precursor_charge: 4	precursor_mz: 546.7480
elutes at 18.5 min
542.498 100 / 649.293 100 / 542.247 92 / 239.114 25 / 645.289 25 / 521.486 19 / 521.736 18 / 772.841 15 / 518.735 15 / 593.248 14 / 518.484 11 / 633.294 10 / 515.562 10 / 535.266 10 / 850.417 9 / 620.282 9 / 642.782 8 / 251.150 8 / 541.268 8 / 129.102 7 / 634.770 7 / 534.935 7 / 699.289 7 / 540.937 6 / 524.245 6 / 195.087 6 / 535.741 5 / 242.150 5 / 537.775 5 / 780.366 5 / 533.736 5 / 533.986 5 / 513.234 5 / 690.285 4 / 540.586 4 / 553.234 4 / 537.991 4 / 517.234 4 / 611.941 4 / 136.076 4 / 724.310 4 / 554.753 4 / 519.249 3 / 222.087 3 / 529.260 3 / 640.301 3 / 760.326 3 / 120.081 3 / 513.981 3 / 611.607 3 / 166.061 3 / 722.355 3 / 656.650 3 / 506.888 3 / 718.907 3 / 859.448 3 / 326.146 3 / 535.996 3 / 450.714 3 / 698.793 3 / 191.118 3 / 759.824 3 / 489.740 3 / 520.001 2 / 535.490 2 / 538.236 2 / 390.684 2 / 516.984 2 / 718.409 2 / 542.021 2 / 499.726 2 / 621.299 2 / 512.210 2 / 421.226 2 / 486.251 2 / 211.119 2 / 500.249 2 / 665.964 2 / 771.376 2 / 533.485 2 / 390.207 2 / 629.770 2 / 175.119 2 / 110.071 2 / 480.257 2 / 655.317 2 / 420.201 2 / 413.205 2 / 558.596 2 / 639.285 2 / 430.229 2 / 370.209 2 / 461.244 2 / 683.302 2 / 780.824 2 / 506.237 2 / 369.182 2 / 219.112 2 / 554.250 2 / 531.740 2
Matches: {"THSGEKPYVC(cam)GEC(cam)GRGFSR": "99%"}
Molecular formula: C90H138N30O30S2 | Monoisotopic mass: 2182.9637 Da | Explained intensity: 59% | Cleavages seen: 11 of 18 | Precursor neutral mass: 2182.963 Da
Peak annotations:
imm. H	110.071
imm. F	120.081
imm. Y	136.076
y1	175.119
a2	211.119
b2	239.114
b3	326.146
b7^2+	369.182
y7^2+	420.201
b8^2+	450.714
b9^2+	500.249
b5	512.210
y9^2+	513.234
y13^3+	515.562
y18^4+	521.486
y18^4+ iso1	521.736
p-18^4+	542.247
p-18^4+ iso1	542.498
y10^2+	593.248
y16^3+	620.282
b6	640.301
y11^2+	642.782
y17^3+	649.293
y12^2+	724.310
y13^2+	772.841

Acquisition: Sample conditions: run type: standard. Note that fragmentation was by HCD. The sample consists of synthetic peptides.